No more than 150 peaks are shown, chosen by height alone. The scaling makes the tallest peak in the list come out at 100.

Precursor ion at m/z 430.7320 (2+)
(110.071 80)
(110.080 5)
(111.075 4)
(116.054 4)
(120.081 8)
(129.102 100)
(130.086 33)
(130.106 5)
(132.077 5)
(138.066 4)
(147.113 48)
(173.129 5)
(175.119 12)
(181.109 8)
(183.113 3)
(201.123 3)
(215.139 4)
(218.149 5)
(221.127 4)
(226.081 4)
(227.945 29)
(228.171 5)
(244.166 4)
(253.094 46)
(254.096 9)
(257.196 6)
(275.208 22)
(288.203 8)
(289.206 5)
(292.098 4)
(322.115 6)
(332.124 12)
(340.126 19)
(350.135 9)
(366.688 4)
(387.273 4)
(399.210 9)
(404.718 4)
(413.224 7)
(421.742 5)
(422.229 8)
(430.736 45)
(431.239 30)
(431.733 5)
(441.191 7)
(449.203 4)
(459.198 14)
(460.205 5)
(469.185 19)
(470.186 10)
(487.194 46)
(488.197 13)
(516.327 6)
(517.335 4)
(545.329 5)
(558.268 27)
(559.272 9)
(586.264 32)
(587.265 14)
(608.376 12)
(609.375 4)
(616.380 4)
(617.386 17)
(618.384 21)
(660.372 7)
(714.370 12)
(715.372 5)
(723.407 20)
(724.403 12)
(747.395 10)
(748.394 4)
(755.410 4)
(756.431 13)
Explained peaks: immonium H (110.07); immonium H 13C (111.08); immonium F (120.08); y1-H2O+ (129.10); y1-NH3+ (130.09); y1-H2O+ 13C (130.11); y1+ (147.11); VK internal (228.17); b2+ (253.09); b2+ 13C (254.10); y2-H2O+ (257.20); y2+ (275.21); b3-H2O+ (322.12); DSF-H2O internal (332.12); b3+ (340.13); DSF internal (350.14); precursor++ (430.74); precursor++ 13C (431.24); DSFV internal (449.20); a4+ (459.20); a4+ 13C (460.21); b4-H2O+ (469.19); b4-H2O+ 13C (470.19); b4+ (487.19); b4+ 13C (488.20); a5+ (558.27); a5+ 13C (559.27); b5+ (586.26); b5+ 13C (587.27); y5+ (608.38); y5+ 13C (609.38); y6+ (723.41)
Ranked matches:
1. HDSFVKK	probable, 90%
Modifications: none
Formula: C39H61N11O11
Matched intensity: 71%
Measured neutral mass: 859.449 Da
Residues the ladder does not order: none

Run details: Organisms in this study: Mus musculus and Heterocephalus glaber. Enzyme used for proteolysis: trypsin. Instrument: Orbitrap Exploris 480 (fragmentation by HCD).